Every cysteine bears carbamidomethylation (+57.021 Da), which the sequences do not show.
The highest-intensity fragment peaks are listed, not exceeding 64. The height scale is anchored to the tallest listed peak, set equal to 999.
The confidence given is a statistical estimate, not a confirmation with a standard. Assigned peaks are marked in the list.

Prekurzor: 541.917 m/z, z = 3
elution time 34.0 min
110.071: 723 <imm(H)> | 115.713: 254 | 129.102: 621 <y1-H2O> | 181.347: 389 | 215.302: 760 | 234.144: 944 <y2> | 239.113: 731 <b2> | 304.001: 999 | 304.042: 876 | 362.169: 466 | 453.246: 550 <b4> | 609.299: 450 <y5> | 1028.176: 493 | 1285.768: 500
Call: HTITAESM(+15.99)QM(+15.99)LDSK
P(correct): 0.90
PTMs: oxidation on M8 and oxidation on M10; Chemical formula: C65H110N18O26S2; Calculated monoisotopic mass: 1622.7280 Da; Organism: Helicobacter cinaedi; Neutral mass: 1622.729 Da; Residues the ladder does not order: H1-T2, I3-T4, A5-Q9, M10-D12, S13-K14

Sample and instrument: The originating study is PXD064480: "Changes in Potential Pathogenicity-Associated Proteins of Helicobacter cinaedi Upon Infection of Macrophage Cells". The analysed material came from Helicobacter cinaedi CCUG 18818 = ATCC BAA-847. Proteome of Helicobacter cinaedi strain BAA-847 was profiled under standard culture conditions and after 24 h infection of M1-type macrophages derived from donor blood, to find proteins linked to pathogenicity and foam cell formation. Experimental condition: strain: ATCC BAA-847. The proteins had been digested by trypsin. Note that the instrument was Q Exactive HF.